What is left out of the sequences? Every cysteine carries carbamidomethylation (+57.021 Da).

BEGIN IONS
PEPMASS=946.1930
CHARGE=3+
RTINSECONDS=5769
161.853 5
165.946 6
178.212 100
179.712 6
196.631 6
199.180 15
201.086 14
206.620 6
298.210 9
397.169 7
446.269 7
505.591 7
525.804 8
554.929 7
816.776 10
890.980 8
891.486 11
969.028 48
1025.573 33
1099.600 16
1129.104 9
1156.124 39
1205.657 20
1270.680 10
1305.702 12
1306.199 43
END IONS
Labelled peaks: 890.98: y16++; 969.03: y18++ +GV; 1025.57: y19++ +L; 1156.12: y21++ +NF; 1205.66: y22++ +V; 1305.70: y24++ +AE; 298.21: b3 +LIA; 199.18: a2; 891.49: y16++ M+1
First choice: LIAEVNFLGVVELLEAWRPALAAADR
Estimated confidence: 0.90
Alternatives: none found
PTMs: none
Molecular formula: C131H210N34O36
Calculated mass: 2835.5647 Da
Observed mass: 2835.557 Da
Residues whose order the peaks leave open: N6-F7, G9-V10, V11-R26

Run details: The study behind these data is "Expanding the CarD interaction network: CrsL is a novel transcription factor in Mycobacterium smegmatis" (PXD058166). Species: Mycolicibacterium smegmatis. Recorded for this sample: material: cells; genotype: ApeB-FLAG; treatment: anhydrotetracycline induction; dose: 10 ng/mL anhydrotetracycline; time: stationary phase (24 h); medium: Middlebrook 7H9 with 0.2% glycerol and 0.05% Tween 80; extract: anti-FLAG immunoprecipitation eluate. The enzyme used for digestion was trypsin. Instrument used: Orbitrap Fusion Lumos. Fragmentation used: HCD.